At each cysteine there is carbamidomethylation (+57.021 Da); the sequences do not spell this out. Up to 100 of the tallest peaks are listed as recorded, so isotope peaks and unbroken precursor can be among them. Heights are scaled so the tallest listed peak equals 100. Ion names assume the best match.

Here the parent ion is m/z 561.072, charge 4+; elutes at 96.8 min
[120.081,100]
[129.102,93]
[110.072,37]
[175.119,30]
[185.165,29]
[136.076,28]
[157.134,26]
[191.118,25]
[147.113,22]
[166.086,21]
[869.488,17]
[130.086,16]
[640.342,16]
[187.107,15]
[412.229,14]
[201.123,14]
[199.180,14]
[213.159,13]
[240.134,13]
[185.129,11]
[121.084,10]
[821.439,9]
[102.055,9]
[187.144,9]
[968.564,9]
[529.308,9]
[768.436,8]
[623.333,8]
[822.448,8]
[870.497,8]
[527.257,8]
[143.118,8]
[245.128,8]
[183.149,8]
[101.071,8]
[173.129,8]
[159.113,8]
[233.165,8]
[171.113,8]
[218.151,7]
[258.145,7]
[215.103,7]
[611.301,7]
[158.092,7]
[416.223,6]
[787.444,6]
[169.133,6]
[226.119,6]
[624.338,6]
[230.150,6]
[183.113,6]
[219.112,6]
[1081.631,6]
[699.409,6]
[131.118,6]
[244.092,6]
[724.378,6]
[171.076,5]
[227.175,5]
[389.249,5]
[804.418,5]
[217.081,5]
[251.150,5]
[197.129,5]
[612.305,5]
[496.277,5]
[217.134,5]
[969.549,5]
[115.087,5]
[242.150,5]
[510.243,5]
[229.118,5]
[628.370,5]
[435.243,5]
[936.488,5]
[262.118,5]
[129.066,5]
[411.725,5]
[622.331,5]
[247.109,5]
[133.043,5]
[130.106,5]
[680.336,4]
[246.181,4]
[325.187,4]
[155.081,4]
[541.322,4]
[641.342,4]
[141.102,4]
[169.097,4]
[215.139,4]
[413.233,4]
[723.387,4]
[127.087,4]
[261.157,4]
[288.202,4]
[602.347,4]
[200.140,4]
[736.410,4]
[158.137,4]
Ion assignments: y1 +K 147.11, y2 +A 218.15, y4 +GH 412.23, y5 +D 527.26, y6 +L 640.34, y7 +K 768.44, y8 +T 869.49, y8^2+ 435.24, y10 +IV 1081.63, y10^2+ 541.32, b2 +AF 219.11, b7 804.42, y1-H2O 129.10, y1-NH3 130.09, y2-H2O 200.14, y2-NH3 201.12, y6-H2O 622.33, a2 191.12, int VAS-H2O 240.13, int VAS 258.15, imm H 110.07, imm F 120.08, imm F isotope 121.08, y1-H2O isotope 130.11, y4 isotope 413.23, y6 isotope 641.34, y8 isotope 870.50
Best match: AFKDKVDVASVIVTKLDGHAK (prob. 99%)
Modified residues: none
Formula: C101H169N27O30
Monoisotopic mass: 2240.2529 Da
Protein match: Signal recognition particle subunit SRP54 (SRP54, P61011)
Position in protein: 235-255
Organism: Homo sapiens
Measured neutral mass: 2240.259 Da
Residues the ladder does not order: A1-F2, K3-D7, V8-V11, I12-V13, G18-H19

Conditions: The sample was taken from Homo sapiens. Experimental condition: material: primary fibroblasts; treatment: untreated control; extract: cytoplasmic fraction; method: LC-MS/MS data-dependent, Q Exactive, label-free. Peptides were produced with trypsin as the protease. Fragmentation was carried out by HCD.